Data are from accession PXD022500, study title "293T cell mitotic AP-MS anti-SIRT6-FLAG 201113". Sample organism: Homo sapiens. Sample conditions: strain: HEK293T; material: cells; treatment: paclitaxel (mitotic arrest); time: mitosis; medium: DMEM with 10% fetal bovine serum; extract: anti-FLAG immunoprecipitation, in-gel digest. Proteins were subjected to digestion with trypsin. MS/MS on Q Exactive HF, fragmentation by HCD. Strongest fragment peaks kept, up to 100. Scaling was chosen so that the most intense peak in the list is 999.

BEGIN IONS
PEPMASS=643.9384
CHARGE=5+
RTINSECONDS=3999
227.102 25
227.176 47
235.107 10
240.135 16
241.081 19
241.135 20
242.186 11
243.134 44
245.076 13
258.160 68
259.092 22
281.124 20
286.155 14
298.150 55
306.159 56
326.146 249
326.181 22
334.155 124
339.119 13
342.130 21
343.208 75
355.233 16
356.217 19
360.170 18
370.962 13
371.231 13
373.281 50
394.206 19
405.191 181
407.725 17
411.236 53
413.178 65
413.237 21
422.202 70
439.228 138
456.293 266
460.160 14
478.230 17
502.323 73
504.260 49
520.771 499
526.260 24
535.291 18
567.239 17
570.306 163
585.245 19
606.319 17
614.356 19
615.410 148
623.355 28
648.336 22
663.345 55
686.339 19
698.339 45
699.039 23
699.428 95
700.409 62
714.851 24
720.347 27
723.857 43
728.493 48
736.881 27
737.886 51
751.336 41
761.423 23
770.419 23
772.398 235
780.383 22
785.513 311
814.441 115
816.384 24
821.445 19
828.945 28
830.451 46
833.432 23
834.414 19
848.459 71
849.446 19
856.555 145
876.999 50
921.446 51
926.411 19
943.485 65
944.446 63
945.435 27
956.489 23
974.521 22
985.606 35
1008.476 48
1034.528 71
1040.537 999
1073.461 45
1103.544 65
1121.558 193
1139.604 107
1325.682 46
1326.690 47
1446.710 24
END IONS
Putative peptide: ISGIKDFSWSPGGNIIAFWVPEDKDIPAR [firm]
Elemental formula: C150H223N37O42; Precursor mass error: +3.3 ppm; Bond coverage: 17 of 28; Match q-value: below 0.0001; Taxon: Homo sapiens; Stretches of unproven order: I1-I4, K5-D6, P11-N14, D23-D25, P27-R29
What each peak is: 227.102 = internal PE, 227.176 = internal II, 235.107 = internal FS, 240.135 = b3-H2O, 242.186 = internal IK, 245.076 = internal ED, 258.160 = internal WV-CO, 286.155 = internal WV, 306.159 = internal FW-CO, 326.146 = internal PGGN, 326.181 = y3-NH3, 334.155 = internal FW, 342.130 = internal PED, 343.208 = y3, 371.231 = b4, 405.191 = internal AFW, 407.725 = y7 2+, 439.228 = internal PGGNI, 456.293 = y4, 478.230 = internal KDFS, 504.260 = internal AFWV, 520.771 = y9 2+, 570.306 = y10 2+, 614.356 = b6, 663.345 = y11 2+, 698.339 = internal PEDKDI, 699.039 = y19 3+, 714.851 = b14-H2O 2+, 723.857 = b14 2+, 736.881 = y12 2+, 761.423 = b7, 772.398 = y13 2+, 814.441 = y7, 828.945 = y14 2+, 848.459 = b8, 943.485 = y8, 1034.528 = b9, 1040.537 = y9, 1103.544 = b10-H2O, 1121.558 = b10, 1139.604 = y10, 1325.682 = y11, 1326.690 = y11 isotope, 1446.710 = b14